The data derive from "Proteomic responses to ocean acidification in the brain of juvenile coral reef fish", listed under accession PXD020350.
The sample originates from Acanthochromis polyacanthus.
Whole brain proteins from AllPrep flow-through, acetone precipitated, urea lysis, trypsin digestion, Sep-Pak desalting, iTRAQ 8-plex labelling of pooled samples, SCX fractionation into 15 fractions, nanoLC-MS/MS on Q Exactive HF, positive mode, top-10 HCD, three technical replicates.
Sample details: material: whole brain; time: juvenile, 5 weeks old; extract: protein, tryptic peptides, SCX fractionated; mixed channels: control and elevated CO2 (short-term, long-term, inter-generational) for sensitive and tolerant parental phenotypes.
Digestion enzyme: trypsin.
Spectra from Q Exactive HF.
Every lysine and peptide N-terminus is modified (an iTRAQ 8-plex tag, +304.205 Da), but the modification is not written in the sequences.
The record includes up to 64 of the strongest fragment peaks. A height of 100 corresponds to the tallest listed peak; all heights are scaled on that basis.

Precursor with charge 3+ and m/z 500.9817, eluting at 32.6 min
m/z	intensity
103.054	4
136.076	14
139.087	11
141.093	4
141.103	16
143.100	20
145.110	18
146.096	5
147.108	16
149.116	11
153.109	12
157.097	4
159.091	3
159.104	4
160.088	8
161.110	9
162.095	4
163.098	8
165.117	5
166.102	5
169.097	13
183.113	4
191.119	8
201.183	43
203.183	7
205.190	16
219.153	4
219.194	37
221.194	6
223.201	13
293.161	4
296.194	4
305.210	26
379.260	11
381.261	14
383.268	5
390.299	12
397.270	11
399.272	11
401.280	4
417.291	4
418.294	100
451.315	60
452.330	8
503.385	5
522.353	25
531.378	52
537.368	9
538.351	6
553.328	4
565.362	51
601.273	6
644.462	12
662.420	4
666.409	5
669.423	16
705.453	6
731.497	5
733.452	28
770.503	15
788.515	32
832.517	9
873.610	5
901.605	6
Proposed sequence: LFPAVFAK, 0.99
Modifications: only the fixed ones; Molecular formula: C60[13C]14H117N15[15N]2O15; Monoisotopic mass: 1499.9325 Da; Intensity explained: 38%; Bonds covered: 7 of 7; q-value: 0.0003; Protein match: Ryanodine receptor 2 (A0A3Q1EA25); Position in protein: 1516-1523; Species: Acanthochromis polyacanthus; Observed mass: 1499.923 Da; Order not fixed by the main ion series: none
Matched peaks:
451.315: y1
522.353: y2
669.423: y3
418.294: b1
565.362: b2
662.420: b3
733.452: b4
832.517: b5
390.299: a1
537.368: a2
705.453: a4
305.210: cleaved tag